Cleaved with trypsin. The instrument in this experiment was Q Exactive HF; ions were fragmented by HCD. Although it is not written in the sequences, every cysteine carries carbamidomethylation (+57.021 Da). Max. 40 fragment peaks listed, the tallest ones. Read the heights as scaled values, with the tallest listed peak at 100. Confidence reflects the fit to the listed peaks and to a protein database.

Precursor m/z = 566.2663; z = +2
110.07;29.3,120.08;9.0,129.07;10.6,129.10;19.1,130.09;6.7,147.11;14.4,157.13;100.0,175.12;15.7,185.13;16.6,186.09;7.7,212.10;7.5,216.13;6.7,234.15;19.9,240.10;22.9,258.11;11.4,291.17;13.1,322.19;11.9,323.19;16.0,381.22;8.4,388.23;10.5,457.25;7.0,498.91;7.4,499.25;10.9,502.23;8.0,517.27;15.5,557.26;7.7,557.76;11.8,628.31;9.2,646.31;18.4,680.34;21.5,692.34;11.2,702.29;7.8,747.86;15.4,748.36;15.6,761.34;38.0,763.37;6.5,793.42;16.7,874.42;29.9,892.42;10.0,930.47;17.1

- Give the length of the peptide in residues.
  Number of residues: 10.

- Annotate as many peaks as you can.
  175.12 y1, 240.10 b2-18, 258.11 b2, 388.23 y4, 517.27 y5, 557.26 precursor-18^2, 628.31 y6-18, 646.31 y6, 761.34 y7, 874.42 y8

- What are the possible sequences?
  1) EQLDEEAAAR | almost certain, 99%

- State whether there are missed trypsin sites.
  No, none.

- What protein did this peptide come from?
  Myosin heavy chain 14 (MYH14, A0AAA9S4Q7), residues 1462 to 1471.